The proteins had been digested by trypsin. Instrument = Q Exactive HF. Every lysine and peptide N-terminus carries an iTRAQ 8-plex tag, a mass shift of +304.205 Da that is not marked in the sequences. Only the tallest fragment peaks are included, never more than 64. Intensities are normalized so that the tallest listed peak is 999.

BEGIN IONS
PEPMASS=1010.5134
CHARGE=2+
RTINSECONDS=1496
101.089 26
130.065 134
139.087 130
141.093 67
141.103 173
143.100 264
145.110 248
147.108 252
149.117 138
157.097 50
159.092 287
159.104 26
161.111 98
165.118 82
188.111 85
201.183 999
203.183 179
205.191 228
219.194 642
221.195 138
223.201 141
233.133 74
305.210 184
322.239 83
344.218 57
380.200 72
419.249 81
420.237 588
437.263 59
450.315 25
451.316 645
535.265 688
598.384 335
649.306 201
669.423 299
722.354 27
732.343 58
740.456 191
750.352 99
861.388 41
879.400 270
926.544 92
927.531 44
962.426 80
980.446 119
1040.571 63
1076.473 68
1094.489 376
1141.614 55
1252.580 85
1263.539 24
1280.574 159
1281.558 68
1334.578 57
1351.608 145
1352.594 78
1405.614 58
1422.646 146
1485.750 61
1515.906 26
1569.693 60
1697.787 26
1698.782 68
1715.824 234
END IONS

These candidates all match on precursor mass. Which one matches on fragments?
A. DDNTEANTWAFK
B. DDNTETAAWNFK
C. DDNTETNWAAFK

(C)

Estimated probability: 99%
Assigned peaks: [(451.316, "y1"), (598.384, "y2"), (669.423, "y3"), (740.456, "y4"), (926.544, "y5"), (1040.571, "y6"), (1141.614, "y7"), (1485.750, "y10"), (420.237, "b1"), (535.265, "b2"), (649.306, "b3"), (750.352, "b4"), (879.400, "b5"), (980.446, "b6"), (1094.489, "b7"), (1280.574, "b8"), (1351.608, "b9"), (1422.646, "b10"), (1569.693, "b11"), (732.343, "b4-H2O"), (861.388, "b5-H2O"), (962.426, "b6-H2O"), (1076.473, "b7-H2O"), (1263.539, "b8-NH3"), (1334.578, "b9-NH3"), (1405.614, "b10-NH3"), (722.354, "a4"), (159.092, "immonium W"), (305.210, "intact tag")]